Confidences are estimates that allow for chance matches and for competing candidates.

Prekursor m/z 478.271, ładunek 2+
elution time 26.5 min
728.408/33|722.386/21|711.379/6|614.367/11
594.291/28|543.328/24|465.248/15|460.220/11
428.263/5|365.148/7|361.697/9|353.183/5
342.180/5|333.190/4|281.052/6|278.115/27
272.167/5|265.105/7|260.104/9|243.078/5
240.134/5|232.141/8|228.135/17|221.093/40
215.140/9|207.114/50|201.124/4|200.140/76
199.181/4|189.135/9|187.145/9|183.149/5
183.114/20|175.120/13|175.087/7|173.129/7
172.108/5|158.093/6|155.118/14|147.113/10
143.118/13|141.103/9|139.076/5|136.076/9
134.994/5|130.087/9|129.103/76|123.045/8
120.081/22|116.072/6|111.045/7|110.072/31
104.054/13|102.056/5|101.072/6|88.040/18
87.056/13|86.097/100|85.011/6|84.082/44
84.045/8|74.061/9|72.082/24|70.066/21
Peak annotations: 175.120 is y1 +R | 232.141 is y2 +G | 333.190 is y3 +T | 543.328 is y5 +PI | 272.167 is y5^2 | 614.367 is y6 +A | 728.408 is y7 +N | 228.135 is b2 +NI | 342.180 is b3 +N | 158.093 is y1-NH3 | 428.263 is y4-H2O | 711.379 is y7-NH3 | 87.056 is a1 | 200.140 is a2 | 70.066 is immonium P | 74.061 is immonium T | 86.097 is immonium L/I
Putative peptide: NINAPITGR
Confidence in the match: 0.99
Modified residues: none
Monoisotopic mass: 954.5247 Da
Backbone bonds with an ion: 6 of 8
Peptide ends: one end was not made by the enzyme

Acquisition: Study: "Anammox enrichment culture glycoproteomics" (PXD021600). The study covers Candidatus Kuenenia stuttgartensis and Candidatus Brocadia sapporoensis. Bead-beating lysis, TCA precipitation, reduction/alkylation, trypsin digestion, HLB desalting, optional ZIC glycopeptide enrichment or in-gel digestion; nanoLC C18 on Q Exactive Plus, DDA top10 (MS2 17K or 140K resolution). The sample: material: enrichment culture biomass. Cleaved with trypsin. The data were collected using HCD fragmentation.